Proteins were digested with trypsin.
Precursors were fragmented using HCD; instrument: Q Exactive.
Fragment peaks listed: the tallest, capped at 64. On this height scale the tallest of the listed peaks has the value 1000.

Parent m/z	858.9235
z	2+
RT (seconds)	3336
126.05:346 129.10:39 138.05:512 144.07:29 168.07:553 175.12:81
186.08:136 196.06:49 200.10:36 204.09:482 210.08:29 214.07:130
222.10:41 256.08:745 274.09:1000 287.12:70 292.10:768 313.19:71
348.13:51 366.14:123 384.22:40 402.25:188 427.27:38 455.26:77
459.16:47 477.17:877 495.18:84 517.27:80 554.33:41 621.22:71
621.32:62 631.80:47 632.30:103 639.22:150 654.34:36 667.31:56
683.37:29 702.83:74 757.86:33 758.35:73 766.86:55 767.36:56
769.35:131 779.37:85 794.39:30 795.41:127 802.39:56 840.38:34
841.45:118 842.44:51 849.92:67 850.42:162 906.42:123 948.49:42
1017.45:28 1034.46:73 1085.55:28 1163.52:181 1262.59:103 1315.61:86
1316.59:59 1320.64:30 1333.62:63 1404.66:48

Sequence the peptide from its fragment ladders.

For the precursor at m/z 858.9235 in charge state 2+, the neutral mass is 1715.832 Da.

y-ion ladder, read starting at the C-terminus, from H2O plus a proton (19.018):
y1 175.12: +156.10 = R
y(n) 402.25: +227.13 = a gap that could be A + R, or L/I + N, or Q + V
y(n) 517.27: +115.02 = D
y(n) 632.30: +115.03 = D
y(n) 769.35: +137.05 = H
y(n) 906.42: +137.07 = H
y(n) 1034.46: +128.04 = Q
y(n) 1163.52: +129.06 = E
y(n) 1262.59: +99.07 = V
y(n) 1333.62: +71.03 = A
y(n) 1404.66: +71.04 = A
Interval from the last y ion to the full peptide (MH+): 312.18 = an open gap

b series from the N-terminal end, starting value H+ (1.007):
b(n) 313.19: +312.18 = maybe R + R
b(n) 384.22: +71.03 = A
b(n) 455.26: +71.04 = A
b(n) 554.33: +99.07 = V
b(n) 683.37: +129.04 = E
b(n) 948.49: +265.12 = a gap that could be H + Q
b(n) 1085.55: +137.06 = H
b(n) 1315.61: +230.06 = maybe D + D

Putting the steps together: (312.18 Da)AAVEQHHDD(227.13 Da)R. This is not a full sequence.

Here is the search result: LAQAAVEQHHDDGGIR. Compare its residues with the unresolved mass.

LAQ weighs 312.180, for the gap of 312.18.
GGI weighs 227.127, for the gap of 227.13.
Whole peptide: calculated 1715.834 Da, measured 1715.832.

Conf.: firm, 99%
Peak labels:
y1 +R 175.12
y4 +GGI 402.25
y5 +D 517.27
y6 +D 632.30
y7 +H 769.35
y8 +H 906.42
y9 +Q 1034.46
y10 +E 1163.52
y11 +V 1262.59
y11++ 631.80
y12 +A 1333.62
y12++ 667.31
y13 +A 1404.66
y13++ 702.83
y14++ +Q 766.86
y15++ +A 802.39
b3 +LAQ 313.19
b4 +A 384.22
b5 +A 455.26
b6 +V 554.33
b7 +E 683.37
b9 +QH 948.49
b10 +H 1085.55
b12 +DD 1315.61
y9-NH3 1017.45
y12-NH3 1316.59
y14-H2O++ 757.86
y14-NH3++ 758.35
b8-NH3 794.39
a5 427.27
p-H2O++ 849.92
p-NH3++ 850.42
y14++ M+1 767.36